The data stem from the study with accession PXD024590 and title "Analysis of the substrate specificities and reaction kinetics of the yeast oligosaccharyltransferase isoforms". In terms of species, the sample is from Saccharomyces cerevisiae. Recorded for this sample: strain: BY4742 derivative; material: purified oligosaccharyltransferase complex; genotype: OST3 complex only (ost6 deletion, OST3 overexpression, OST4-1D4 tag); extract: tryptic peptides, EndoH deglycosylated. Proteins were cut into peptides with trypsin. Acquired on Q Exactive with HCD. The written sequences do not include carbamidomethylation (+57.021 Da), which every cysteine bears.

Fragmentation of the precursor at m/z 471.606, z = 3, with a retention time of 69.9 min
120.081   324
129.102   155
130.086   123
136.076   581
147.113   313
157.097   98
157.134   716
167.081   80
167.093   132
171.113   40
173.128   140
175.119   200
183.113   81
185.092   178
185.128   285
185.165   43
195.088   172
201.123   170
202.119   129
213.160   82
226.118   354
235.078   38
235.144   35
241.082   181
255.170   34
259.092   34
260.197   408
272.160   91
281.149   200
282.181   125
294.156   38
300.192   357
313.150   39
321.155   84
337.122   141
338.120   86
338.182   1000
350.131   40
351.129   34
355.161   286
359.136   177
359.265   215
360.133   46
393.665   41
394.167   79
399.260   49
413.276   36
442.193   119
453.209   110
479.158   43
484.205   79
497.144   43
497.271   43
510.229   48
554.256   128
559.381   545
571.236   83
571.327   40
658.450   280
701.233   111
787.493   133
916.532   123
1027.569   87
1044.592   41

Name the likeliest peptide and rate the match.
- AISPQEEVSLVIK, 99%

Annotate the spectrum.
* 147.113 = y1
* 260.197 = y2
* 359.265 = y3
* 559.381 = y5
* 658.450 = y6
* 787.493 = y7
* 916.532 = y8
* 1044.592 = y9
* 571.327 = y10^2+
* 185.128 = b2
* 272.160 = b3
* 497.271 = b5
* 129.102 = y1-H2O
* 130.086 = y1-NH3
* 1027.569 = y9-NH3
* 157.134 = a2
* 282.181 = internal VSL-H2O
* 300.192 = internal VSL
* 313.150 = internal SPQ
* 355.161 = internal PQE
* 399.260 = internal VSLV
* 413.276 = internal SLVI
* 442.193 = internal SPQE
* 484.205 = internal PQEE

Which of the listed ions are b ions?
b2, b3 and b5.

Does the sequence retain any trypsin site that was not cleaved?
It has none.

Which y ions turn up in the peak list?
y1, y2, y3, y5, y6, y7, y8, y9 and y10.